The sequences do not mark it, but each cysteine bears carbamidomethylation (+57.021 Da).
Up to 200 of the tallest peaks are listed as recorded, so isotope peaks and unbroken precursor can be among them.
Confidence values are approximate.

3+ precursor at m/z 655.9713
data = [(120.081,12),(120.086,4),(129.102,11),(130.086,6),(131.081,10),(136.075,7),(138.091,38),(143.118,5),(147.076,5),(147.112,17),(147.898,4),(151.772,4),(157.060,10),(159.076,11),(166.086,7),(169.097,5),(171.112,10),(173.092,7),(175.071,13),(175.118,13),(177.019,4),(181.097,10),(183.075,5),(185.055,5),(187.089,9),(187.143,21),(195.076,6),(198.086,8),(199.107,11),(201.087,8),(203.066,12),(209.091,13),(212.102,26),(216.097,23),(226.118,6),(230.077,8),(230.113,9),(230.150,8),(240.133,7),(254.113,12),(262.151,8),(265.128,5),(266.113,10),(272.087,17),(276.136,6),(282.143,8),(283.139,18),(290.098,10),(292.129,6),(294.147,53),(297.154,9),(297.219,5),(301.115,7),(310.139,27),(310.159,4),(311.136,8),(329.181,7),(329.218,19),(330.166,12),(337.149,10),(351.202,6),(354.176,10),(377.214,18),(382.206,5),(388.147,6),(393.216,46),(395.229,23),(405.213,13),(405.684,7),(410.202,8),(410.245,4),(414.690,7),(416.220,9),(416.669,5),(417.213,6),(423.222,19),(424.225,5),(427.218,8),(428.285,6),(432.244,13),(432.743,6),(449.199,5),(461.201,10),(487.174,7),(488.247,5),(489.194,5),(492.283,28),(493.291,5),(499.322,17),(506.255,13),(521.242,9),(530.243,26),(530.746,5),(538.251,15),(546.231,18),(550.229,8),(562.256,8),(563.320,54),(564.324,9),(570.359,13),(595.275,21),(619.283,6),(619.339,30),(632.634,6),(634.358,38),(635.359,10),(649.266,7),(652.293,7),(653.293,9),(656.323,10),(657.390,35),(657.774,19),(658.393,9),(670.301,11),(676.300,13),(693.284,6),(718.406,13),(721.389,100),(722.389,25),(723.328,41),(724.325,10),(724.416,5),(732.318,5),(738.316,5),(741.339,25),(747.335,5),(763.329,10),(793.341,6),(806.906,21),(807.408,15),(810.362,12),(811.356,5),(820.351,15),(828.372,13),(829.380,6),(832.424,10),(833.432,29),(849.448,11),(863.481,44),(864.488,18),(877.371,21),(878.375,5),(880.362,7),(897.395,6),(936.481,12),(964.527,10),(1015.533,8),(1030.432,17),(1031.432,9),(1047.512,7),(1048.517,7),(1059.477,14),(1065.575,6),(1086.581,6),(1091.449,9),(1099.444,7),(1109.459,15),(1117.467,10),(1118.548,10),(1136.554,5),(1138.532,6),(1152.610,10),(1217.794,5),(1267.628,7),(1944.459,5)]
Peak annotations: y1-H2O at 129.102, y1-NH3 at 130.086, y1 at 147.112, a2 at 199.107, b2-H2O at 209.091, internal SAA-H2O at 212.102, internal SAA at 230.113, y2-CH4SO at 230.150, internal SSD-H2O at 272.087, y2-H2O at 276.136, internal SSD at 290.098, y2 at 294.147, internal DNA at 301.115, b3-H2O at 310.139, internal SAAV at 329.181, y3-CH4SO at 329.218, internal TLD at 330.166, internal DNAS at 388.147, y3 at 393.216, y8-H2O²⁺ at 416.220, internal AVVM[Oxidation] at 417.213, b4-H2O at 423.222, b4-H2O isotope at 424.225, internal PTLD at 427.218, y4-CH4SO at 428.285, y4 at 492.283, y4 isotope at 493.291, y5-CH4SO at 499.322, b5-H2O at 538.251, y5 at 563.320, y5 isotope at 564.324, y6-CH4SO at 570.359, y6 at 634.358, y6 isotope at 635.359, b6-H2O at 652.293, y7-CH4SO at 657.390, y7-CH4SO isotope at 658.393, b6 at 670.301, y7 at 721.389, y7 isotope at 722.389, b7-H2O at 723.328, b7-H2O isotope at 724.325, b7 at 741.339, b8-H2O at 810.362, b8 at 828.372, b8 isotope at 829.380, y8-NH3 at 832.424, y8 at 849.448, b9-H2O at 897.395, y9 at 936.481, b10 at 1030.432, b10 isotope at 1031.432, b11-H2O at 1099.444, b11 at 1117.467, y11 at 1138.532
Possible sequences:
1. EPTLDNASSDSQSAAVVM[Oxidation]K - 99%
Elemental formula: C79H132N22O34S; Monoisotopic mass: 1964.8997 Da; Precursor error: -3.9 ppm; Explained intensity: 45%; Backbone bonds with an ion: 12 of 18; From protein: ABC efflux transporter, ATP-binding protein (NVIE_028580, A0A060HVQ3); Taxon: Nitrososphaera viennensis; Precursor neutral mass: 1964.892 Da; Order taken from the database: E1-N6, S9-D10

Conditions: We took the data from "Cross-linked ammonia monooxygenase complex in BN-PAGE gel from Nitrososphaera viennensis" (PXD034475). The sample derives from Nitrososphaera viennensis EN76. Sample details: strain: EN76; material: membrane protein complex (ammonia monooxygenase band); treatment: DSSO cross-linking; medium: freshwater medium with ammonium chloride and pyruvate, continuous culture; extract: DDM membrane extract, BN-PAGE band 7. Protease used: trypsin. The mass spectrometer used was Q Exactive HF, with HCD as the fragmentation method.